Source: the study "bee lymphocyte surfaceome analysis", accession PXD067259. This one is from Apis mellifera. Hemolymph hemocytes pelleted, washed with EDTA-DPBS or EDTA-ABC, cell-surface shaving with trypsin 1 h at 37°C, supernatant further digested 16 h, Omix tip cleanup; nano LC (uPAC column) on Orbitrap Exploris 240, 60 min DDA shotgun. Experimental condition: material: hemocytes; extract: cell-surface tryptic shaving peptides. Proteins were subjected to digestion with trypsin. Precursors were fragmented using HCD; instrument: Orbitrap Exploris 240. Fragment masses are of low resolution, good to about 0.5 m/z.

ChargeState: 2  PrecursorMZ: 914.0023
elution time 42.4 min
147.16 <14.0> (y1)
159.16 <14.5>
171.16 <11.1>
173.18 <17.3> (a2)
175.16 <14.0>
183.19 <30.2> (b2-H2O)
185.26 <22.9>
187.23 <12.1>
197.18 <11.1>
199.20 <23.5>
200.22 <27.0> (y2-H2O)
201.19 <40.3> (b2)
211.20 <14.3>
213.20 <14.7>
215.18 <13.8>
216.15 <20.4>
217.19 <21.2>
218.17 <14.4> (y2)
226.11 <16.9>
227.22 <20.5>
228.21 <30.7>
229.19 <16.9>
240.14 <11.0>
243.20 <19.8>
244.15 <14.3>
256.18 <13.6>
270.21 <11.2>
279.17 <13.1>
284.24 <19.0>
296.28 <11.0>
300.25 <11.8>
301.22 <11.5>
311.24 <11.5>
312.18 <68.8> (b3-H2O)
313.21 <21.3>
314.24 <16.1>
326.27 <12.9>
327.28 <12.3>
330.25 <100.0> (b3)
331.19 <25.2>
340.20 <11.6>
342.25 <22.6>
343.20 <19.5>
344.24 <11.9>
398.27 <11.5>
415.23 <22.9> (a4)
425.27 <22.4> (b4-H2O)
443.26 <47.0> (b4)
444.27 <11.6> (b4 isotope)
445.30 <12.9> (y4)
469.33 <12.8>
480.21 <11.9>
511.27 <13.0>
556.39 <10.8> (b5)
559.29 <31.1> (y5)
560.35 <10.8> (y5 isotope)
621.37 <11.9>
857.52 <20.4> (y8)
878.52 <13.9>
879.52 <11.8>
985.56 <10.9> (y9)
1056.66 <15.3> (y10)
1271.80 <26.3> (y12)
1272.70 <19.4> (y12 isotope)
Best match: LSELISQAQANINNLAK (99%)
Elemental formula: C78H135N23O27; Calculated mass: 1825.9898 Da; Intensity explained: 46%; Bond coverage: 11 of 16; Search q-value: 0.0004; Protein's organism: Apis mellifera; Stretches of unproven order: L1-S2, S6-Q7, A10-I12, N14-L15